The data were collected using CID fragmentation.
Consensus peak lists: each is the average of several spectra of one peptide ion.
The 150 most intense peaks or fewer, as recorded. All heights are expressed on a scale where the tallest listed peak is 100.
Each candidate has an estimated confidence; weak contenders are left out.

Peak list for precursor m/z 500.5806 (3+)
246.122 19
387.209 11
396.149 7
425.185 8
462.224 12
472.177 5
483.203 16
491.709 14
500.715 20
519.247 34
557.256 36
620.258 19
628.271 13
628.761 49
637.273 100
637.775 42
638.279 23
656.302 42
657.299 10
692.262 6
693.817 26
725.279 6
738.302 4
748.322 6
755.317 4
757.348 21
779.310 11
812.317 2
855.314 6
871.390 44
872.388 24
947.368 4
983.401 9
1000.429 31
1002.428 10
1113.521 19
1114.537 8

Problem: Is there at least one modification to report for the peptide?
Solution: Yes (carbamidomethylation on C3).

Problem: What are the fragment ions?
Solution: 425.19 (y12 3+), 462.22 (y5), 491.71 (y10-H2O 2+), 519.25 (y6), 557.26 (y11 2+), 628.27 (y12-H2O 2+), 628.76 (y12-NH3 2+), 637.27 (y12 2+), 637.78 (y12 2+ isotope), 638.28 (y12 2+ 2nd isotope), 656.30 (y7), 657.30 (y7 isotope), 693.82 (y13 2+), 757.35 (y8), 871.39 (y9), 872.39 (y9 isotope), 983.40 (y10-NH3), 1000.43 (y10), 1113.52 (y11), 1114.54 (y11 isotope)

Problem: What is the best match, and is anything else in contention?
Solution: {"LIC[Carbamidomethyl]LENTHGNSGGK": "firm"}